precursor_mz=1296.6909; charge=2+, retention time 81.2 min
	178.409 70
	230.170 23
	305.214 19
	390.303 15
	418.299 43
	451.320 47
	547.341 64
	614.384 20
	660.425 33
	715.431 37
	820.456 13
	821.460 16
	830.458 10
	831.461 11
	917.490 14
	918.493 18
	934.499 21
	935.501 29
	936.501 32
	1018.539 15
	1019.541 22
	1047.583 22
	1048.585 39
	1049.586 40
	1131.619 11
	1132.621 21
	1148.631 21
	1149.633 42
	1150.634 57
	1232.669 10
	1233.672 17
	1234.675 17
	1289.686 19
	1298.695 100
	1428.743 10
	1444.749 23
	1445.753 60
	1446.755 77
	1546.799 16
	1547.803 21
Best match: [+304.2071]-LEIC[+57.0215]NLTPDTLTSDTYK[+304.2071]
Posterior probability: 0.99
Mods: a TMTpro tag on the N-terminus, carbamidomethylation on C4 and a TMTpro tag on K17; Formula: C101[13C]14H188N22[15N]4O38S; Monoisotopic mass: 2591.3650 Da; Bond coverage: 15 of 16; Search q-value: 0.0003; Protein: Calpain-2 catalytic subunit (CAPN2, P17655); Location: 338-354; Species: Homo sapiens; Observed mass: 2591.367 Da; Order not fixed by the main ion series: P8-D9
Identified fragments:
305.214  tag ion
390.303  a1
418.299  b1
451.320  y1
547.341  b2
614.384  y2
660.425  b3
715.431  y3
820.456  b4
830.458  y4
917.490  y5
934.499  b5
1018.539  y6
1047.583  b6
1131.619  y7
1148.631  b7
1232.669  y8
1444.749  y10

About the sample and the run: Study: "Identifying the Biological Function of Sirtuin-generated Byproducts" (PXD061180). The sample originates from Homo sapiens. Experimental condition: strain: HCT116; material: cell lysate; extract: soluble fraction after 48-58 °C heat gradient; multiplexed treatments: water control, O-acetyl-ADP-ribose, ADP-ribose, nicotinamide, NAD, AMP (1 mM each). Protease used: trypsin. Instrument used: Orbitrap Fusion Lumos. Fragmentation used: HCD.